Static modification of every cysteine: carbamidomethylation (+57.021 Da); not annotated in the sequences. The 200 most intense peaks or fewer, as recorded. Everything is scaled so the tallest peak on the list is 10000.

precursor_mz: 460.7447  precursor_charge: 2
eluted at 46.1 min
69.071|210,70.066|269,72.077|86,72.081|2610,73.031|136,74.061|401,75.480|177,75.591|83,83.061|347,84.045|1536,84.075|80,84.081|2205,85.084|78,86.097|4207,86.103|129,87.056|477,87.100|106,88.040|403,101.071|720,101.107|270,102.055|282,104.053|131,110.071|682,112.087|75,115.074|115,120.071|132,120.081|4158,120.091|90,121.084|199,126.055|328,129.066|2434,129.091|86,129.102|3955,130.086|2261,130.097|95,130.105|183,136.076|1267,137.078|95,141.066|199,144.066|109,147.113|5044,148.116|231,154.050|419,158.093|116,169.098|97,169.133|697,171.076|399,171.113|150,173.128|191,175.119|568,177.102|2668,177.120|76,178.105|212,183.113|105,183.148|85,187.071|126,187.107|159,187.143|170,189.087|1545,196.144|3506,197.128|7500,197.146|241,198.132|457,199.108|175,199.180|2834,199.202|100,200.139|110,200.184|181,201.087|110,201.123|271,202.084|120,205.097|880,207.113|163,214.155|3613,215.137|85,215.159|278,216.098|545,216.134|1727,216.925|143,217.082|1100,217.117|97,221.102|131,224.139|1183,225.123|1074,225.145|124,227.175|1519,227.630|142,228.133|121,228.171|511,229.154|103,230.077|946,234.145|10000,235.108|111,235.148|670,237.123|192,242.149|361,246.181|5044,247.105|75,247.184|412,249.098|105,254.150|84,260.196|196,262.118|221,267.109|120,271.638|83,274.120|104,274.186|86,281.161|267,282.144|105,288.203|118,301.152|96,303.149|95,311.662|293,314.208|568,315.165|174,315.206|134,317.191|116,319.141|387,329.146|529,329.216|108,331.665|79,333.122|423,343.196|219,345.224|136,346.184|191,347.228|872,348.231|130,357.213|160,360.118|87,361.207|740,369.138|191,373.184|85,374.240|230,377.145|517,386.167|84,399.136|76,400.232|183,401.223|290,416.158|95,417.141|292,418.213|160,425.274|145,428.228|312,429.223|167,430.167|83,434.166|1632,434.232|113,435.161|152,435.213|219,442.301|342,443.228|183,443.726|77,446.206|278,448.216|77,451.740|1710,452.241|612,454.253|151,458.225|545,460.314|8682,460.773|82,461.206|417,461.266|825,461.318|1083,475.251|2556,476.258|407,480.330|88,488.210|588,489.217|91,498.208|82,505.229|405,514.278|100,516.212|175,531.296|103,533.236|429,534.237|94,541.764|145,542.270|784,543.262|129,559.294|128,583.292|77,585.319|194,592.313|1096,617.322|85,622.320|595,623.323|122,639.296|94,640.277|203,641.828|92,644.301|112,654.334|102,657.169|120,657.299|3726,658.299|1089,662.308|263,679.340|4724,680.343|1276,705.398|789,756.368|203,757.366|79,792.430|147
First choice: QIGFNDVK
P(correct): 99%
Mods: none | Precursor mass error: -1.6 ppm | Matched intensity: 50% | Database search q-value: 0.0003 | Protein: Pectinesterase family (PBR_1877, D8DUX3) | Protein positions: 199-206 | Observed mass: 919.475 Da | Residues the ladder does not order: none
Labelled peaks: 72.081 imm. V, 84.045 imm. Q-17, 84.081 imm. K-17, 85.084 imm. K-17 13C, 86.097 imm. L/I, 87.056 imm. N, 87.100 imm. L/I 13C, 88.040 imm. D, 101.071 a1, 101.107 imm. K, 120.081 imm. F, 121.084 imm. F 13C, 129.102 y1-18, 130.086 y1-17, 130.105 y1-18 13C, 147.113 y1, 148.116 y1 13C, 171.113 int(IG), 177.102 int(GF-28), 178.105 int(GF-28) 13C, 202.084 int(ND-28), 205.097 int(GF), 214.155 a2, 215.159 a2 13C, 224.139 b2-18, 225.123 b2-17, 225.145 b2-18 13C, 228.171 y2-18, 229.154 y2-17, 230.077 int(ND), 242.149 b2, 246.181 y2, 247.184 y2 13C, 262.118 int(FN), 281.161 b3-18, 282.144 b3-17, 303.149 y5-17^2, 311.662 y5^2, 319.141 int(GFN), 329.146 int(NDV), 343.196 y3-18, 361.207 y3, 377.145 int(FND), 428.228 b4-18, 434.166 int(GFND), 451.740 prec-18^2, 452.241 prec-18^2 13C, 458.225 y4-17, 475.251 y4, 476.258 y4 13C, 542.270 b5-18, 622.320 y5, 623.323 y5 13C, 657.299 b6-18, 658.299 b6-18 13C, 662.308 y6-17, 679.340 y6, 680.343 y6 13C, 756.368 b7-18, 757.366 b7-18 13C, 792.430 y7
Further peaks fit a co-eluting peptide: TYEHYAYEEAEHAAR (4+), giving 175.119 y1, 317.191 y3, 454.253 y4, 583.292 y5, 654.334 y6

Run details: The sample was obtained from Segatella baroniae B14. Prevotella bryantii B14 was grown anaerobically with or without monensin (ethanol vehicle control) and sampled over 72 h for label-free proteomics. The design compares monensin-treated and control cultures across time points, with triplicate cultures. Sample conditions: strain: B14; material: cells; medium: M2-B. The sample was digested using trypsin. Acquisition: HCD on Q Exactive HF.